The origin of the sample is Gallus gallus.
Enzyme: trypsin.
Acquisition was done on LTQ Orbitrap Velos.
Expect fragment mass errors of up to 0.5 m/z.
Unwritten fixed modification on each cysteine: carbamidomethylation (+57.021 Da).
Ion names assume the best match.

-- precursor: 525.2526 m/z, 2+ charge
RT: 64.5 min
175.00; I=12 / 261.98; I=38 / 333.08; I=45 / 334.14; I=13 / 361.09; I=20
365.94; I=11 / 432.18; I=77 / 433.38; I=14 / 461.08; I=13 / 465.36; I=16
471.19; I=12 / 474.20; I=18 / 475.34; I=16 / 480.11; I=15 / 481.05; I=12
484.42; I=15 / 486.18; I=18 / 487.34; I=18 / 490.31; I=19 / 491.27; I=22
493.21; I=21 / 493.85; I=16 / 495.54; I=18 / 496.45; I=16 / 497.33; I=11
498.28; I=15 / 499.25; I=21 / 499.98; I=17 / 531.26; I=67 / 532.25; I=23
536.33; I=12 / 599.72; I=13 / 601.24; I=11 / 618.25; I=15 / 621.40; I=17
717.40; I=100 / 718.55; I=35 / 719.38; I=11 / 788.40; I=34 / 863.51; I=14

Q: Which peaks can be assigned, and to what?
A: 175.00: y1, 261.98: b2, 333.08: b3, 361.09: y2, 432.18: y3, 531.26: y4, 532.25: y4 13C, 601.24: b5-NH3, 618.25: b5, 717.40: y5, 718.55: y5 13C, 788.40: y6

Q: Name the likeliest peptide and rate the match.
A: M[+15.9949]NAWVAWR (0.99)

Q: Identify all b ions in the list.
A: b2, b3 and b5.